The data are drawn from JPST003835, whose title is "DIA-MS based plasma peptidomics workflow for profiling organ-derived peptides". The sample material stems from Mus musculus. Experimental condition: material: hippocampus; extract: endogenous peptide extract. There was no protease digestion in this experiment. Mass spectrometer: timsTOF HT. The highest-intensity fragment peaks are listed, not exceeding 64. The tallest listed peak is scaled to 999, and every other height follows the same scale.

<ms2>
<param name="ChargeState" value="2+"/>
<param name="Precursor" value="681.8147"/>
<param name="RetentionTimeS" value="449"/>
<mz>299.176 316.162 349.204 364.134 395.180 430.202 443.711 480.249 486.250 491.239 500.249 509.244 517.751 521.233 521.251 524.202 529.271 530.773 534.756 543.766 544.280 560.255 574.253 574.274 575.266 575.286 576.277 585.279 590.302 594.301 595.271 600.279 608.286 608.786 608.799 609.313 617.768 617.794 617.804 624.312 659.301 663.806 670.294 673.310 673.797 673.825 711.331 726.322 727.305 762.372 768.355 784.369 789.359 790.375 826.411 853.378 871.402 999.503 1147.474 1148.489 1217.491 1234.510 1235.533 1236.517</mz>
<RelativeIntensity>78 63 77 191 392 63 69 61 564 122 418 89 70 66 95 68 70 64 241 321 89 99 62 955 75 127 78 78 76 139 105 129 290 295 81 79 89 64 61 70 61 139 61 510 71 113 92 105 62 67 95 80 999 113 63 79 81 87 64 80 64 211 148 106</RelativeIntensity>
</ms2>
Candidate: KSSYEGHPLSEE (99%)
PTMs: none; Theoretical neutral mass: 1361.6099 Da; Precursor mass error: +3.6 ppm; Matched intensity: 57%; Bond coverage: 9 of 11; Neutral mass: 1361.615 Da; Residues whose order the peaks leave open: S3-E5
Marked peaks: 364.13 = y(3), 395.18 = b(7)²⁺, 443.71 = b(8)²⁺, 491.24 = b(9)-H2O²⁺, 500.25 = b(9)²⁺, 534.76 = b(10)-H2O²⁺, 543.77 = b(10)²⁺, 574.25 = y(10)²⁺, 574.27 = y(5), 595.27 = b(5), 608.29 = b(11)²⁺, 608.79 = b(11)²⁺+i, 617.77 = y(11)²⁺, 673.31 = parent-NH3²⁺, 711.33 = y(6), 768.36 = y(7), 789.36 = b(7), 999.50 = b(9), 1147.47 = y(10), 1234.51 = y(11)